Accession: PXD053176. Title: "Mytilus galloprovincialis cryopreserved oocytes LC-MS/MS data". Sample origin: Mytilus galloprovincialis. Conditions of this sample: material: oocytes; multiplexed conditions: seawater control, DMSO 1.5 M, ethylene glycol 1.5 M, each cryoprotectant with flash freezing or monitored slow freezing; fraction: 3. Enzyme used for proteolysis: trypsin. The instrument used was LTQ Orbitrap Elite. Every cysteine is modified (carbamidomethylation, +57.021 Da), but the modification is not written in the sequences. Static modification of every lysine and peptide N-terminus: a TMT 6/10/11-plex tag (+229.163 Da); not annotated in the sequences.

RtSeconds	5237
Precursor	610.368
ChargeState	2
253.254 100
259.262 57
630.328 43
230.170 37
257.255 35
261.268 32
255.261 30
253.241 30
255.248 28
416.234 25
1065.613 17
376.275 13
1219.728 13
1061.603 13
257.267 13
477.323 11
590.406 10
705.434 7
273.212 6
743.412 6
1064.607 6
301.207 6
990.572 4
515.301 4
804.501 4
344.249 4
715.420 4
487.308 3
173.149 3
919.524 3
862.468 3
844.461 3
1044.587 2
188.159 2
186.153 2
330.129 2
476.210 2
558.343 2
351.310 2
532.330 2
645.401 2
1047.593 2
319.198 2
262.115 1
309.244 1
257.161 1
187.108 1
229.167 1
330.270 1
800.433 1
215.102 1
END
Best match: ADVDITK
Match confidence: 95%
Mods: only the fixed ones
Elemental formula: C48[13C]8H96N10[15N]2O17
Monoisotopic mass: 1218.7225 Da
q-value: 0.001
Precursor neutral mass: 1218.721 Da
Fragment matches: cleaved tag (230.170); a1 (273.212); b1 (301.207); internal-DVD (330.129); y1 (376.275); b2 (416.234); y2 (477.323); a3 (487.308); b3 (515.301); y3 (590.406); b4 (630.328); y4 (705.434); a5 (715.420); b5 (743.412); y5 (804.501); b6 (844.461); y6 (919.524); precursor (1219.728)